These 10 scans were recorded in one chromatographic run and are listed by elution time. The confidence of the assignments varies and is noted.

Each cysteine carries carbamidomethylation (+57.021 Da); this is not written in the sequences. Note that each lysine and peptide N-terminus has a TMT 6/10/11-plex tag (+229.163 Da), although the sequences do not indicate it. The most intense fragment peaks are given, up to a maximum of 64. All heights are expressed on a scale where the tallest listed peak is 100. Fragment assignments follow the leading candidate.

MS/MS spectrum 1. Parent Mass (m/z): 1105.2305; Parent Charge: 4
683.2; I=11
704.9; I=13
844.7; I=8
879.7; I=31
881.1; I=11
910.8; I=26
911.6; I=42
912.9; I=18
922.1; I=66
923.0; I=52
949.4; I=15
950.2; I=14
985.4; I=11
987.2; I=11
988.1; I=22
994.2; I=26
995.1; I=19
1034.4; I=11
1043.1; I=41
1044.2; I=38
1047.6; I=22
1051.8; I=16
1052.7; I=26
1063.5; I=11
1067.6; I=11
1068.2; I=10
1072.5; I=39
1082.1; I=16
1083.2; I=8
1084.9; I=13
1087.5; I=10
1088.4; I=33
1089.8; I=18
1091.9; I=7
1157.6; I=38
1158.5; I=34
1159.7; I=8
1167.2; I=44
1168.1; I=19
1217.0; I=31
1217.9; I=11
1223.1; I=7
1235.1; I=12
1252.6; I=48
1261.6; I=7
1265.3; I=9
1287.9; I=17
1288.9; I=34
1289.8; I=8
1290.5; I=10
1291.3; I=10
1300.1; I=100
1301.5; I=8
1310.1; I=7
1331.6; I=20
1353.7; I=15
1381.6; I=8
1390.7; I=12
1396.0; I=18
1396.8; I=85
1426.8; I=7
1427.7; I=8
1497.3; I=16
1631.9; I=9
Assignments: 1167.2 = y20++ | 1287.9 = y23++ +AAV | 1381.6 = y25++ +TS | 1157.6 = b9 | 1426.8 = b12 +PTA | 1300.1 = b23++ | 1396.8 = b25++ +PP | 1290.5 = b23-H2O++ | 1158.5 = b9 isotope
ID: LGLGIDEDDPTADDTSAAVTEEMPPLEGDDDTSRM(ox)EEVD, carrying a sodium ion in place of a proton (+21.982 Da) at an undetermined site
Chance of being right: 0.25
Close rivals: LGLGIDEDDPTADDTSAAVTEEM(ox)PPLEGDDDTSRMEEVD with a sodium ion in place of a proton (+21.982 Da) (unlocalised) (0.10)

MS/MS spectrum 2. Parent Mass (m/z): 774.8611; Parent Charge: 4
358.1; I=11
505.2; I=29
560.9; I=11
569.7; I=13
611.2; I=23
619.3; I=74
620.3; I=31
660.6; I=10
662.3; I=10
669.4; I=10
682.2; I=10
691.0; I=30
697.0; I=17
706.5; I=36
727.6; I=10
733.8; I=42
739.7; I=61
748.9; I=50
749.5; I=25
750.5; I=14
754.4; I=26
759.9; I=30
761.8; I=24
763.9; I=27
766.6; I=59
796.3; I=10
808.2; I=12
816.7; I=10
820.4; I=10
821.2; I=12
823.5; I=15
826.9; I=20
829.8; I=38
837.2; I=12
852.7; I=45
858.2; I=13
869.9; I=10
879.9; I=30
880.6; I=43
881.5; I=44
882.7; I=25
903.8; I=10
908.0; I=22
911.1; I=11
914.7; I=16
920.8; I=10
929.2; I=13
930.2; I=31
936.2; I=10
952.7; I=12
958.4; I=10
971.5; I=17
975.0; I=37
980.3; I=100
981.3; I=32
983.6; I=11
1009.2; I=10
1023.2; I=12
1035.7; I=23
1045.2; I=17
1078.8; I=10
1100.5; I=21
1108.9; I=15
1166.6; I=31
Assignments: 611.2 = y4 | 739.7 = y5 +Q | 852.7 = y6 +I | 1166.6 = y9 +GEQ | 823.5 = y13++ | 879.9 = y14++ +I | 980.3 = y16++ +TV | 1108.9 = y18++ +QE | 358.1 = b2 +GA | 505.2 = b3 +F | 619.3 = b4 +N | 881.5 = b6 +FD | 766.6 = y12++ or b5 | 620.3 = b4 isotope | 882.7 = b6 isotope
ID: GAFNFDQETVINPETGEQIQSWYR with a calcium ion in place of two protons (+37.947 Da) (unlocalised)
Chance of being right: 0.90
Species: Homo sapiens

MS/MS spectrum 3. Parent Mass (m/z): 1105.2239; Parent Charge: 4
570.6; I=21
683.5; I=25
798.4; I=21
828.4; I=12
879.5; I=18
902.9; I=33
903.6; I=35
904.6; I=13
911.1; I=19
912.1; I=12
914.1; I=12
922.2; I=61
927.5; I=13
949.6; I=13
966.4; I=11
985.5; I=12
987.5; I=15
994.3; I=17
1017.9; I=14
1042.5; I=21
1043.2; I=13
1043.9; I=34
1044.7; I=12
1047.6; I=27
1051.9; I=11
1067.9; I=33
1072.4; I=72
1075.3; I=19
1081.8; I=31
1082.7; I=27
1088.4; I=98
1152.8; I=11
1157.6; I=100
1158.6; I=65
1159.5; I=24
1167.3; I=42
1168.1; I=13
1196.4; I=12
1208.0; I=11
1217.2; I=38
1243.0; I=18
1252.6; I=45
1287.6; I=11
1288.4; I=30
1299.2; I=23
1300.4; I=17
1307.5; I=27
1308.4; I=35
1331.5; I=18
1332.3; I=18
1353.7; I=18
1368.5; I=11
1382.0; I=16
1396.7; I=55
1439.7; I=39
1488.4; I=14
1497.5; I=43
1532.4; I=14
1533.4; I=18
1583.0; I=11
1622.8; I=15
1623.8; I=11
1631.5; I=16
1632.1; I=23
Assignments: none
ID: no peptide assigned

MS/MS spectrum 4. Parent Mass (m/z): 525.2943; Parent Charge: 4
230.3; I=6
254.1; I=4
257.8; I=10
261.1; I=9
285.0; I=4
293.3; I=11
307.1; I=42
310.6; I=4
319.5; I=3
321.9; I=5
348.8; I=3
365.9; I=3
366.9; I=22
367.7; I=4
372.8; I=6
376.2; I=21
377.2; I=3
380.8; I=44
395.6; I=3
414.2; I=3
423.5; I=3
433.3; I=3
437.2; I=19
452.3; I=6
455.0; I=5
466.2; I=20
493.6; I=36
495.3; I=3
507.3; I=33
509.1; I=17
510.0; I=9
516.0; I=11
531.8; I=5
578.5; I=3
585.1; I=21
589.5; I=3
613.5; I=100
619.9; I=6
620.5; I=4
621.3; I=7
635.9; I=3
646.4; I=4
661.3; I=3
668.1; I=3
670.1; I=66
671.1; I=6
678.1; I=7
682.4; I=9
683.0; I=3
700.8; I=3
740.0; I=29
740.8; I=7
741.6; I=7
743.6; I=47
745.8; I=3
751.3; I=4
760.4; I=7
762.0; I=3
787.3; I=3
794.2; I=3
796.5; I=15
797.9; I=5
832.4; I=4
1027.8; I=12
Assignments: 376.2 = y1 +K | 507.3 = y2 +M | 620.5 = y3 +I | 585.1 = y9++ | 613.5 = y10++ +G | 670.1 = y11++ +L | 743.6 = y12++ +F | 257.8 = b2++ +HM(ox) | 307.1 = b3++ +V | 760.4 = b4 +F | 380.8 = b4++ | 437.2 = b5++ +L | 466.2 = b6++ +G | 635.9 = b10++ | 740.0 = b12++ +AD(na) | 796.5 = b13++ +I | 377.2 = y1 isotope
ID: HM(ox)VFLGGAVLADIMK + a sodium ion in place of a proton (+21.982 Da) (site open)
Chance of being right: 0.90
Species: Homo sapiens

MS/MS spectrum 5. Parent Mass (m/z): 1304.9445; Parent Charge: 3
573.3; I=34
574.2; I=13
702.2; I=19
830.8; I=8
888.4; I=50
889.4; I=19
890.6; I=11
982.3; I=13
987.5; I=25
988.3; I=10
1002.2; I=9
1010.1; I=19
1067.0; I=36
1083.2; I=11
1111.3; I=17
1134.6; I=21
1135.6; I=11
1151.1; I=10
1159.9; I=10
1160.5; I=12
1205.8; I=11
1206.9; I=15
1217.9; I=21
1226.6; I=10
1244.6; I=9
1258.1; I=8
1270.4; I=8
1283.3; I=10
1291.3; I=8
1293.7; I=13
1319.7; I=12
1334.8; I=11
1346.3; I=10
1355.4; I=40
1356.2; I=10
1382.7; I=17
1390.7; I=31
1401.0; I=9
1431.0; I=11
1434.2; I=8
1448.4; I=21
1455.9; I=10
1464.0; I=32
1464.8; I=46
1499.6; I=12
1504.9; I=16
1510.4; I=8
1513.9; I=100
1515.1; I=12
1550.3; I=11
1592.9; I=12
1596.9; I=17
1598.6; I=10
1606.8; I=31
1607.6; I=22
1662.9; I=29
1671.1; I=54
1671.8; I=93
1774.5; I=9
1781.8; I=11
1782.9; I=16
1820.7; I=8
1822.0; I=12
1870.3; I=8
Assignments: 573.3 = y5 | 888.4 = y7 +WE | 987.5 = y8 +V | 1134.6 = y9 +F | 1781.8 = y15 | 830.8 = b13++ | 1010.1 = b16++ +NED | 1159.9 = b19++ +IAD | 1464.0 = b24++ | 1671.1 = b27++ +VWE | 1820.7 = b30++ +PAM | 1870.3 = b31++ +V | 574.2 = y5 isotope | 889.4 = y7 isotope | 988.3 = y8 isotope | 1135.6 = y9 isotope
ID: HAQGGTW(diox)YGVDINNEDIADNFEAFVWEPAMVR
Chance of being right: 0.30

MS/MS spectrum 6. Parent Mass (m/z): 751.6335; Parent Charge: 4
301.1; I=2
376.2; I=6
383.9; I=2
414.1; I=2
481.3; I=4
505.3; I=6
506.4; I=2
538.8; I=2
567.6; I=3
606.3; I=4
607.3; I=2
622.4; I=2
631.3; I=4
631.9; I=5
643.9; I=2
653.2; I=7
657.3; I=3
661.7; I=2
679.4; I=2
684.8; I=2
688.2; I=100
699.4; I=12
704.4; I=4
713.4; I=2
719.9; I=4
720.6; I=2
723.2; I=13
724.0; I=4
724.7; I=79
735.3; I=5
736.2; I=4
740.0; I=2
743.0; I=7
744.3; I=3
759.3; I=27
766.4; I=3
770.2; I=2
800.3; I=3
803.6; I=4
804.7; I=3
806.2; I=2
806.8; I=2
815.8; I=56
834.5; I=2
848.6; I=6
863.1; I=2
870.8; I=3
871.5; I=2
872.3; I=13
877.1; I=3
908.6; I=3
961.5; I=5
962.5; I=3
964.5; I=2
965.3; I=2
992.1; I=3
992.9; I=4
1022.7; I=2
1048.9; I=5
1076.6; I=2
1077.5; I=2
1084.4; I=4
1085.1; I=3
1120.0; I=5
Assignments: 376.2 = y1 +K | 505.3 = y2 +E | 606.3 = y3 +T | 766.4 = y4 +C | 908.6 = y6 +AA | 759.3 = y11++ | 815.8 = y12++ +L | 872.3 = y13++ +L | 735.3 = b4 | 848.6 = b5 +L | 961.5 = b6 +L | 1076.6 = b7 +D | 688.2 = b10++ +GQL | 992.1 = b15++ | 506.4 = y2 isotope | 607.3 = y3 isotope | 962.5 = b6 isotope | 1077.5 = b7 isotope
ID: DDQFLLDGQLLPDNFIAACTEK plus a sodium ion in place of a proton (+21.982 Da), site not determined
Chance of being right: 0.90
Species: Homo sapiens

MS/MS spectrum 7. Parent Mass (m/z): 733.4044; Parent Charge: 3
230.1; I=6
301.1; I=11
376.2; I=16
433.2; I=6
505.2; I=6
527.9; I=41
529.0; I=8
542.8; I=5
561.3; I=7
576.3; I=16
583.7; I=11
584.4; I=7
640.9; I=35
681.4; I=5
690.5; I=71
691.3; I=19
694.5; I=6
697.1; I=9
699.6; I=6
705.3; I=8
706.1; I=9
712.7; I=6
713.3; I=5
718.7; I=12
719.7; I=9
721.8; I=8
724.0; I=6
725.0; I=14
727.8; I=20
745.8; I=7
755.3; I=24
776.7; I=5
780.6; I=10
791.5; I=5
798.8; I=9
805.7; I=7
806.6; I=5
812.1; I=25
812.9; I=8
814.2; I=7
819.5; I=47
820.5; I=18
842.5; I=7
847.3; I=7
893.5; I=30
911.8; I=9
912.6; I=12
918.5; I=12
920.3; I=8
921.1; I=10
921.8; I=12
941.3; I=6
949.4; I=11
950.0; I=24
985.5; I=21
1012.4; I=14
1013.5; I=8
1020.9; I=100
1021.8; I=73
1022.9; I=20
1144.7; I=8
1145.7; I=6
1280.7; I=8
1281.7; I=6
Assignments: none
ID: no confident match

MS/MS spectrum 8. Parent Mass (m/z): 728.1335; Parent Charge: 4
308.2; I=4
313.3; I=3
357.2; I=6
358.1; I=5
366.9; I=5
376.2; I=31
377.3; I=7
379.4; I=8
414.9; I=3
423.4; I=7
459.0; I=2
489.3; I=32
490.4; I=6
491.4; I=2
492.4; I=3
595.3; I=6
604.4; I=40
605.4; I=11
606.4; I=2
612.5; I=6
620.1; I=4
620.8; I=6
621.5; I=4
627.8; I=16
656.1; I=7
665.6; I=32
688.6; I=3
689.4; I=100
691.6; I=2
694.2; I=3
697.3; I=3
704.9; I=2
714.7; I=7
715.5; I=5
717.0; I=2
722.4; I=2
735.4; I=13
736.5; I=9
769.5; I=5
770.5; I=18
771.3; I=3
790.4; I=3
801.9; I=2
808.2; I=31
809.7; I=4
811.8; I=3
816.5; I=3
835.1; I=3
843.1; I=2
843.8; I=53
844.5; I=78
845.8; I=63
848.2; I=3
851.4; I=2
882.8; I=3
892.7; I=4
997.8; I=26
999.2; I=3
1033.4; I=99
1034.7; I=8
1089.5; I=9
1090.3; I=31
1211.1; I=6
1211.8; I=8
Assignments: 376.2 = y1 +K | 489.3 = y2 +L | 604.4 = y3 +D | 770.5 = b10++ | 843.8 = b11++ +F | 997.8 = b14++ +PPL | 1033.4 = b15++ +A | 1089.5 = b16++ +I | 1211.1 = b18++ +QD | 490.4 = y2 isotope | 605.4 = y3 isotope
ID: FSEAEHW(diox)LDYFPPLAIQDLK
Chance of being right: 0.75

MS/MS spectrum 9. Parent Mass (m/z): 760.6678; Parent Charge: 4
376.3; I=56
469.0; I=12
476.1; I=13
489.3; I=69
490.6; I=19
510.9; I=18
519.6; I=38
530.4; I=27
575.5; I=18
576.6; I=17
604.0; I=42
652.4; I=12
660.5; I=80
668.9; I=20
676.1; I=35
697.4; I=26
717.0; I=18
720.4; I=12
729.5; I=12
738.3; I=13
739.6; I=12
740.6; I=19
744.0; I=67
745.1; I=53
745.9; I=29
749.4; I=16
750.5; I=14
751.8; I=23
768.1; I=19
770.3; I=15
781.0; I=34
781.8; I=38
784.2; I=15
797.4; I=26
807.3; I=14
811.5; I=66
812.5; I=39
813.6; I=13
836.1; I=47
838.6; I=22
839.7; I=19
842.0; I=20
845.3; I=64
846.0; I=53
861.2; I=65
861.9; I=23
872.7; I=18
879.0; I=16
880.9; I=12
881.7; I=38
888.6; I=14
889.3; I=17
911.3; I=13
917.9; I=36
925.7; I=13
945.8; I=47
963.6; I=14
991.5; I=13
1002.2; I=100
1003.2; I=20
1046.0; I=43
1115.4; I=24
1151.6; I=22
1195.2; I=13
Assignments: none
ID: not identified

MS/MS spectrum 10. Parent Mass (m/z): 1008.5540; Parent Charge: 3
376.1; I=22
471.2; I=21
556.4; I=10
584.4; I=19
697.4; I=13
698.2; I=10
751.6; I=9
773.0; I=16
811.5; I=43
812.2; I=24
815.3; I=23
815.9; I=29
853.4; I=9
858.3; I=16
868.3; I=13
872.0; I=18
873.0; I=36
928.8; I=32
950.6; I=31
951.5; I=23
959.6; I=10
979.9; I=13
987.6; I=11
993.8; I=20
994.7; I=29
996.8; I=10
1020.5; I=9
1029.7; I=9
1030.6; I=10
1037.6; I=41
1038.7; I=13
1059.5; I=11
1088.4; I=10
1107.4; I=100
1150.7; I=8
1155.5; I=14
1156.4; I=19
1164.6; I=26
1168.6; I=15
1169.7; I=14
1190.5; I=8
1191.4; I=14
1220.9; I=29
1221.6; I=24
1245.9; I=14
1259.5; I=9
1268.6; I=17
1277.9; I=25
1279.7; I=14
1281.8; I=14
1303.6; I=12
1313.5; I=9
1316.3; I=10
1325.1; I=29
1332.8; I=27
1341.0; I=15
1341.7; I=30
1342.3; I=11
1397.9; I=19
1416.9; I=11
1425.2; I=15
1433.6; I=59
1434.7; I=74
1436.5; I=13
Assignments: none
ID: unknown

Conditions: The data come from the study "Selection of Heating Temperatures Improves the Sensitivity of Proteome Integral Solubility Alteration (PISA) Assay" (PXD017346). Sample species: Homo sapiens. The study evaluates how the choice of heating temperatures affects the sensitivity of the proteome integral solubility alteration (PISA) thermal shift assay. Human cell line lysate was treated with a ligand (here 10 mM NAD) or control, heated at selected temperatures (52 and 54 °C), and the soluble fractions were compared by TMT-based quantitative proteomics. Conditions of this sample: material: cell line lysate. The enzyme used for digestion was trypsin. For these measurements the instrument was Orbitrap Fusion and fragmentation was done by CID. Fragment m/z values are accurate only to about 0.5.